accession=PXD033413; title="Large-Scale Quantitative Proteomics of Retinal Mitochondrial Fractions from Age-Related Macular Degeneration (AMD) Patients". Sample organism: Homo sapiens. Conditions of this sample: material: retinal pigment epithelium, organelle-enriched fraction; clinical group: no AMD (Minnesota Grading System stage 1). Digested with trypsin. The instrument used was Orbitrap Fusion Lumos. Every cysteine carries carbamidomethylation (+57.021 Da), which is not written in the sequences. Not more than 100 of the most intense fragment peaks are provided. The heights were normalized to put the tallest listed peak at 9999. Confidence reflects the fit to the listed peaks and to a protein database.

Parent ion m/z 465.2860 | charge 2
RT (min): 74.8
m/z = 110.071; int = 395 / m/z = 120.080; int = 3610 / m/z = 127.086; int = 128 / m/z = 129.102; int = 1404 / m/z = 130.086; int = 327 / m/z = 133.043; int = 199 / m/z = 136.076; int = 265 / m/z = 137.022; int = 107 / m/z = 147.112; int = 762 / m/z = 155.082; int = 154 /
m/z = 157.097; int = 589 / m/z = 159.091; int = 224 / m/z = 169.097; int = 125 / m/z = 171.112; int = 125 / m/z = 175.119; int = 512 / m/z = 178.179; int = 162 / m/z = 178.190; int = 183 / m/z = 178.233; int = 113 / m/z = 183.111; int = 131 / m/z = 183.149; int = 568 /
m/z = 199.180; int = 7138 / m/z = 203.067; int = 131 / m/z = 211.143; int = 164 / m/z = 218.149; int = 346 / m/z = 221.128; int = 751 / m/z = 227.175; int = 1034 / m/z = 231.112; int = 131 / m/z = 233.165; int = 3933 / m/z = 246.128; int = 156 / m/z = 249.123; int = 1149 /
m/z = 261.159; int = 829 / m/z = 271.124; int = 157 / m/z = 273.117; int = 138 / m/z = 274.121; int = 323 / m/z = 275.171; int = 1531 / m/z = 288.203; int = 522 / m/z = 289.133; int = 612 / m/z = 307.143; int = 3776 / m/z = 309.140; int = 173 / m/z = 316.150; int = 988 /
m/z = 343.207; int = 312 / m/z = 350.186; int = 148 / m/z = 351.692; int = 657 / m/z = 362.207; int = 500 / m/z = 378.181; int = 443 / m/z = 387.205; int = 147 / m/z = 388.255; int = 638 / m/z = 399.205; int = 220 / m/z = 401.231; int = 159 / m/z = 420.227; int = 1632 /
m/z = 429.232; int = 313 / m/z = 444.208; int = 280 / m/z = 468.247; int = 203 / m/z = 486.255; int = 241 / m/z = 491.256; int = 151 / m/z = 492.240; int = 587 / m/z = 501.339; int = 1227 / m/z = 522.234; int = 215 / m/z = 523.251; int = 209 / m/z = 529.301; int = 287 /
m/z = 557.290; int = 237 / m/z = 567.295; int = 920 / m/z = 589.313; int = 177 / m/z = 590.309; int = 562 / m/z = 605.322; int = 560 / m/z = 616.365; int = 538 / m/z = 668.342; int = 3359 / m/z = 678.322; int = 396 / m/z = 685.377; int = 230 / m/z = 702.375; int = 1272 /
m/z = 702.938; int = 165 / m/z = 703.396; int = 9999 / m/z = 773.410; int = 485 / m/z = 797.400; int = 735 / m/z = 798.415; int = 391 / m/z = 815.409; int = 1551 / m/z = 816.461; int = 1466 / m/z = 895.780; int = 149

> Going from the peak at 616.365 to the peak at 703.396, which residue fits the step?
The two peaks differ by 87.031; this matches serine (S), residue mass 87.032.

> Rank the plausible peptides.
LISDLLGAK
Assignment confidence: very high

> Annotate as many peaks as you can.
129.10 is y1-H2O, 130.09 is y1-NH3, 147.11 is y1, 199.18 is a2, 218.15 is y2, 227.18 is b2, 275.17 is y3, 316.15 is int ISD, 388.26 is y4, 429.23 is b4, 501.34 is y5, 616.37 is y6, 703.40 is y7
Probably co-isolated: IFTFICK (2+, m/z 464.75): 261.16 is b2, 307.14 is y2, 362.21 is b3, 420.23 is y3, 567.30 is y4, 668.34 is y5, 815.41 is y6